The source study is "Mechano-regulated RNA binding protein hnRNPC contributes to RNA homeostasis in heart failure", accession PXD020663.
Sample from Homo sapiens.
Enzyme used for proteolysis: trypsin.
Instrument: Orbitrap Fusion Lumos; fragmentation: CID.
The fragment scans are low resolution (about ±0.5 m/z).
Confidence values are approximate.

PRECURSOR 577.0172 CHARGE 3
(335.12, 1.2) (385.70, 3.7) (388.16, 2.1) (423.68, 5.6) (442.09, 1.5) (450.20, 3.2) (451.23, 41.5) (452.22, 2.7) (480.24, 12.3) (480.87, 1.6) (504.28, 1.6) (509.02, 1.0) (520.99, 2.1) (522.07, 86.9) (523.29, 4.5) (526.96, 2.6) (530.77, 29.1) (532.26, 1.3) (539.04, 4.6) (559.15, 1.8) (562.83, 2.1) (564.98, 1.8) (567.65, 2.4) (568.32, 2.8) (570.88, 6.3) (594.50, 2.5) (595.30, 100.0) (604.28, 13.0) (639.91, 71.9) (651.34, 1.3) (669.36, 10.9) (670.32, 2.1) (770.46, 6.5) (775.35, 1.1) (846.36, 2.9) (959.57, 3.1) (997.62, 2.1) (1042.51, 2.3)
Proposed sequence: [TMTpro]-LEEVAITFAK[TMTpro]
Chance of being right: 0.99
Modified residues: a TMTpro tag on the N-terminus and a TMTpro tag on K10 | Elemental formula: C68[13C]14H135N13[15N]4O22 | Precursor mass error: -1.2 ppm | Matched intensity: 89% | Source protein: Trifunctional enzyme subunit alpha, mitochondrial (HADHA, P40939) | Position in protein: 240-249 | Taxon: Homo sapiens | Cleavage: one end was not made by the enzyme
Fragment annotation:
ion	m/z
y1	451.23
y3	669.36
y4	770.46
y4^2	385.70
b4	775.35
b5	846.36
b5^2	423.68
b6	959.57
b6^2	480.24
b7^2	530.77
b8^2	604.28
b9^2	639.91
b7-H2O	1042.51
b8-H2O^2	595.30
y2 or b7-H2O^2	522.07
y1 iso1	452.22
y3 iso1	670.32